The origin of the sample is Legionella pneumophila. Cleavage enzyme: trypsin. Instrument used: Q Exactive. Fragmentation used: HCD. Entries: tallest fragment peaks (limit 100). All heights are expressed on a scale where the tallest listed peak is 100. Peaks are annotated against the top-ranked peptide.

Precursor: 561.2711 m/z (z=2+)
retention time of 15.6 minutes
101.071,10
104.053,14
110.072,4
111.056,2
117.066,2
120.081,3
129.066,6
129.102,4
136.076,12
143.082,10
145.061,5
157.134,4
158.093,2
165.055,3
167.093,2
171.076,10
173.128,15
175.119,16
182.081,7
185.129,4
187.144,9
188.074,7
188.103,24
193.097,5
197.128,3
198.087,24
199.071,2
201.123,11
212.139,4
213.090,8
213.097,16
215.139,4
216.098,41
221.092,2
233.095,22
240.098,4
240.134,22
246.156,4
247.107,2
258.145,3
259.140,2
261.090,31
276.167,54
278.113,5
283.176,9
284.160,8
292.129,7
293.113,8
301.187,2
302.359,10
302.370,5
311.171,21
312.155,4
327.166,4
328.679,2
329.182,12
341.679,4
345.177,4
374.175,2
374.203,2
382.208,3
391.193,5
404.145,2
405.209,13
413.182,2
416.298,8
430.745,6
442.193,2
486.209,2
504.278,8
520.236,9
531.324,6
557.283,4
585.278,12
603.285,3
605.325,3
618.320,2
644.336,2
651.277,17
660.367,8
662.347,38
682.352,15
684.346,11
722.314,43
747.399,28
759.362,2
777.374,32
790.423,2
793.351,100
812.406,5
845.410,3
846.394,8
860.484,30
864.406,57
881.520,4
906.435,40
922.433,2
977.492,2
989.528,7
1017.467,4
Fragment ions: y1 (175.119), y2 (276.167), y3 (405.209), y4 (520.236), y5 (651.277), y6 (722.314), y7 (793.351), y8 (906.435), b2 (216.098), b3 (329.182), y1-NH3 (158.093), y2-NH3 (259.140), b2-H2O (198.087), b2-NH3 (199.071), b3-H2O (311.171), b3-NH3 (312.155), b4-H2O (382.208), a2 (188.103), a3 (301.187), int AA (143.082), int IA-CO (157.134), int IA (185.129), int TI-CO (187.144), int TI-H2O (197.128), int TI (215.139), imm. M (104.053)
First choice: NTIAAMDETR
Posterior probability: 0.90
Molecular formula: C44H76N14O18S; Calculated mass: 1120.5183 Da; Error: +8.4 ppm; Matched intensity: 43%; Cleavages seen: 8 of 9; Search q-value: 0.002; Neutral mass: 1120.528 Da